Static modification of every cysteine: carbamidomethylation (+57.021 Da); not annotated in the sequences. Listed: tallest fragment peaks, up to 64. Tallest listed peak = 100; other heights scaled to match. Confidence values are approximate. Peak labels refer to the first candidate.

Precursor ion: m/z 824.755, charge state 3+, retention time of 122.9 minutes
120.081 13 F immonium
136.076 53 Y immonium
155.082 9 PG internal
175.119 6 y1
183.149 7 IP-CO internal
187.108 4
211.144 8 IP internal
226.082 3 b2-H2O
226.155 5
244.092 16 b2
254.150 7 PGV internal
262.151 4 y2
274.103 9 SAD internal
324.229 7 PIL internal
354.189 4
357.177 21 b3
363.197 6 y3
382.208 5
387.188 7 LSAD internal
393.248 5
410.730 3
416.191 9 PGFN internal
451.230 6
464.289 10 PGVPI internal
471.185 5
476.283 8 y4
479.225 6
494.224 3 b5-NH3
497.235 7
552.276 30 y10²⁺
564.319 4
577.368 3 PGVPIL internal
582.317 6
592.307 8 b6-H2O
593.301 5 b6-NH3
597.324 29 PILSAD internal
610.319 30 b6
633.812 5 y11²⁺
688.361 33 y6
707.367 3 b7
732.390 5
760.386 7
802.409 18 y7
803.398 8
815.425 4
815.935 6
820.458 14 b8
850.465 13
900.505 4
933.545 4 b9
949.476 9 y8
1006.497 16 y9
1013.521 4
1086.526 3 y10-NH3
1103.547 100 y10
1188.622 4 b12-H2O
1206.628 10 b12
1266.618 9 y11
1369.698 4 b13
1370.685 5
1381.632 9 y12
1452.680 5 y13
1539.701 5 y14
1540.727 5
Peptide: QDIPGVPILSADYPGFNPDLTSR
ID confidence: 99%
Mods: none
Calculated monoisotopic mass: 2471.2333 Da
Matched intensity: 82%
Bond coverage: 18 of 22
Taxon: Rhizobium johnstonii
Neutral mass: 2471.243 Da
Stretches of unproven order: Q1-D2, P4-V6, P18-D19

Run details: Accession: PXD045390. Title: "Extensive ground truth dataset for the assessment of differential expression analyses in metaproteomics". The peptides come from proteins digested with trypsin. Note that the data were acquired on Orbitrap Exploris 480 with HCD fragmentation.